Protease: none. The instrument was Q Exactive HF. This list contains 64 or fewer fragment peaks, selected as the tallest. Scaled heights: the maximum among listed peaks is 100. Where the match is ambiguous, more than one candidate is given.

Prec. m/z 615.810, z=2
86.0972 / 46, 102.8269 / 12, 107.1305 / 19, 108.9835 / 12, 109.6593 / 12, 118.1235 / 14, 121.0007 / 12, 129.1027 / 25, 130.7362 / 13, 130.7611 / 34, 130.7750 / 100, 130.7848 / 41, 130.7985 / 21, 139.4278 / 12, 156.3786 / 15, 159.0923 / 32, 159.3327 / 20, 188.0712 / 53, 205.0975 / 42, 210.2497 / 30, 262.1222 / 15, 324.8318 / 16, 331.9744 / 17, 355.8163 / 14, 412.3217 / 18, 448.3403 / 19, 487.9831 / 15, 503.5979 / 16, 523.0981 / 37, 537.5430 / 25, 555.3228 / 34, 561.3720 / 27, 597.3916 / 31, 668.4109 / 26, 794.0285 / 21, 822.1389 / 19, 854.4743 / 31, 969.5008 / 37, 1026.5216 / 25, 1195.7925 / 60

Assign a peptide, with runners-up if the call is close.
* RVIGELGEDGW 99%

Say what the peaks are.
86.0972: immonium L/I; 159.0923: immonium W; 205.0975: y1; 262.1222: y2; 555.3228: b5; 668.4109: b6; 854.4743: b8; 969.5008: b9; 1026.5216: b10

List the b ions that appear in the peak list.
b5, b6, b8, b9 and b10.

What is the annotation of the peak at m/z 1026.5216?
m/z 1026.5216 is identified as b10, representing the first 10 residues (RVIGELGEDG), charge 1+.

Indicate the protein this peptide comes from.
Putative HERC2-like protein 3 (HERC2P3, Q9BVR0), residues 621 to 631 (shared; other genes: 1).